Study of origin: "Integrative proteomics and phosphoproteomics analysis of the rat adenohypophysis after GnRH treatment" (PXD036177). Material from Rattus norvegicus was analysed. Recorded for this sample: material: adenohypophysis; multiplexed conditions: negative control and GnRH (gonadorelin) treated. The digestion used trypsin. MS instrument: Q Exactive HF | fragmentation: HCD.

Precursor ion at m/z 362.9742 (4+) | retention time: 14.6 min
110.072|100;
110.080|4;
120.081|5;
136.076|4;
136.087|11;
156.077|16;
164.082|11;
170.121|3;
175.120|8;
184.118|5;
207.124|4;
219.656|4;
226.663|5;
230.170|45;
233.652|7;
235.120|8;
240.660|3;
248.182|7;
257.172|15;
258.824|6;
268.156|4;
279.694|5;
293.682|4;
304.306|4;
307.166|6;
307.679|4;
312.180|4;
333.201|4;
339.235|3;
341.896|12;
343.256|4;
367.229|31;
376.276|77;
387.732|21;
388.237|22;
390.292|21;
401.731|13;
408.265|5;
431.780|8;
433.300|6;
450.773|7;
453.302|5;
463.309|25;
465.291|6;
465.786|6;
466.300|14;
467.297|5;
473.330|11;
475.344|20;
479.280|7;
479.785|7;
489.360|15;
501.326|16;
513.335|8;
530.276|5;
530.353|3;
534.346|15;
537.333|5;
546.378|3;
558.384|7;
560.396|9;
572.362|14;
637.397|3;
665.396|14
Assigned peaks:
110.072,H immonium
376.276,y1
230.170,tag ion
463.309,y2
534.346,y3
665.396,b4
401.731,b5^2+
537.333,b3
333.201,b4^2+
268.156,b5^3+
343.256,b1
240.660,b2^2+
637.397,a4
Best hit: [TMT6plex]-LHGQHLASK[TMT6plex]
Match probability: 0.99
Lower-ranked matches: none
Formula: C59[13C]8H111N17[15N]2O16; Precursor error: +0.8 ppm; Matched intensity: 41%; Backbone bonds with an ion: 8 of 8; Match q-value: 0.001; Protein match: Torsin-3A (Tor3a, Q5M936); Residues: 132-140; Neutral mass: 1447.868 Da; Order not shown by the fragments: none